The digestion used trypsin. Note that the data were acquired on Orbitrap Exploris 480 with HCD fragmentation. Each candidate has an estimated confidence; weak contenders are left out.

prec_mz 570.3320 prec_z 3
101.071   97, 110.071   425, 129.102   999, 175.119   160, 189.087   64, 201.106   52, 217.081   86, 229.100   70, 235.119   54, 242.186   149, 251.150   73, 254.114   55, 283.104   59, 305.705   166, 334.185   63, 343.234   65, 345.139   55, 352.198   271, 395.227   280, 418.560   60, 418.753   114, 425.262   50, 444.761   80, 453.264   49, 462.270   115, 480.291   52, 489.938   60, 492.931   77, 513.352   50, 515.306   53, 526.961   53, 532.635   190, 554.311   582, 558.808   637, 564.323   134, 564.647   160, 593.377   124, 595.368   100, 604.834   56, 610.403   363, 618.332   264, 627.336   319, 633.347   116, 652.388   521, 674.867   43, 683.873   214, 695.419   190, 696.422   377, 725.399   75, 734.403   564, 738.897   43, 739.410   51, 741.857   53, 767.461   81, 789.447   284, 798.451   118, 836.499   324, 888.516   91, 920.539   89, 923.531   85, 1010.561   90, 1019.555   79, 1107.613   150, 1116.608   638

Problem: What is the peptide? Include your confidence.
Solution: LKTLHPMVHGGLLHR (99%)

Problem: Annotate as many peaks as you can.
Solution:
immonium H	110.071
y1	175.119
int. PM-28	201.106
int. PM	229.100
int. HP	235.119
b2	242.186
int. LH	251.150
int. TLH-18	334.185
b3	343.234
int. TLH	352.198
y7^2	395.227
y3	425.262
y8^2	444.761
int. KTLH	480.291
y13^3	489.938
y14^3	532.635
y10^2	558.808
precursor-18^3	564.323
b5	593.377
y5	595.368
y11^2	627.336
y6	652.388
y12^2	683.873
y13-18^2	725.399
y13^2	734.403
y7	789.447
y14^2	798.451
y8	888.516
b8	920.539
y9	1019.555
y10	1116.608
Apparently also in the isolation window: TDQTGTPSSPEPPKLR (3+, m/z 570.96): b2 217.081, b3 345.139, y4 513.352, y5 610.403, y7 836.499, y8 923.531, y9 1010.561, y10 1107.613